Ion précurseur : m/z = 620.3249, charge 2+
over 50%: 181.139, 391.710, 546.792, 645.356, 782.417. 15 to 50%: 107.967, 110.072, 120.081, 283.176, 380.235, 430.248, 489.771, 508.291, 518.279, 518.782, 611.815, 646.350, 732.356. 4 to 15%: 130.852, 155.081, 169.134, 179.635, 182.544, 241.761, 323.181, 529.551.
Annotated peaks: 645.36 y5, 782.42 y6, 181.14 y1, 391.71 y6^2, 546.79 y10^2, 508.29 y4, 518.78 y9^2 isotope, 110.07 immonium H, 518.28 y9^2, 120.08 immonium F, 380.24 y3, 611.82 precursor-NH3^2, 489.77 y8^2, 732.36 b7, 323.18 y5^2, 155.08 internal GP
Top hit: FGGPVHHQAQR(+6) (firm, 99%)
Mods: a heavy SILAC label on R11 | Elemental formula: C48[13C]6H80N20O14 | Share of listed intensity explained: 81% | Organism: Homo sapiens | Precursor neutral mass: 1238.635 Da | Order not fixed by the main ion series: P4-V5, A9-Q10

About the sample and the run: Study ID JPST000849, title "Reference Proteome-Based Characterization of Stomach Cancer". Organism(s): Homo sapiens. Conditions of this sample: strain: SNU-16; material: cells; health: stomach cancer; fraction: fraction 6. Enzyme used for proteolysis: trypsin. Measured on Q Exactive (HCD).